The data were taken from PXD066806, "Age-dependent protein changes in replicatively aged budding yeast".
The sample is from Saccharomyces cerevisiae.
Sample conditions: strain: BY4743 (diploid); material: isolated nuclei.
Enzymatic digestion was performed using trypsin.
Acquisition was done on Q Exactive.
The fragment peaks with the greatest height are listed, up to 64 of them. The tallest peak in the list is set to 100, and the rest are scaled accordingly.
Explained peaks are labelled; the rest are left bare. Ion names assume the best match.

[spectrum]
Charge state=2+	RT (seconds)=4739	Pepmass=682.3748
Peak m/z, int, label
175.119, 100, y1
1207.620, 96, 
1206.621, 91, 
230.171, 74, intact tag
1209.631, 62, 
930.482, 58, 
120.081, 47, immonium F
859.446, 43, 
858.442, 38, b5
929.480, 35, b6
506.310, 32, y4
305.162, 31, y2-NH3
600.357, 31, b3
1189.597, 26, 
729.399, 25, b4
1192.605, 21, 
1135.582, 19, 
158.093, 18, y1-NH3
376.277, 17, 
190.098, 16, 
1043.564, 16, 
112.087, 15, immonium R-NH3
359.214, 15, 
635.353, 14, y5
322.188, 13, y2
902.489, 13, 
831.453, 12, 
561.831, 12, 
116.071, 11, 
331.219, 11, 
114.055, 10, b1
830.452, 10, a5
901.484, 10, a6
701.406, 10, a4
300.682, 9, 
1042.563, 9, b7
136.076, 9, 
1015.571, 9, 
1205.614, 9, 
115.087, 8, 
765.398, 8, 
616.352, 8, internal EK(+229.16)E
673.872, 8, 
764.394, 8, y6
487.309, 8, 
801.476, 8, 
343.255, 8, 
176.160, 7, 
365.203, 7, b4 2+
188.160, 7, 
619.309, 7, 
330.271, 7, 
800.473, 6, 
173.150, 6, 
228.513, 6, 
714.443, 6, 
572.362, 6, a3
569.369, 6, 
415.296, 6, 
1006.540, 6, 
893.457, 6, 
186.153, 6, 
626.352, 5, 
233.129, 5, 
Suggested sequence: (+42.01)-AEK(+229.16)EEAIFR
Confidence: 0.99
Explained intensity: 44%
Bond coverage: 7 of 8
Measured neutral mass: 1362.735 Da
Stretches of unproven order: E2-K3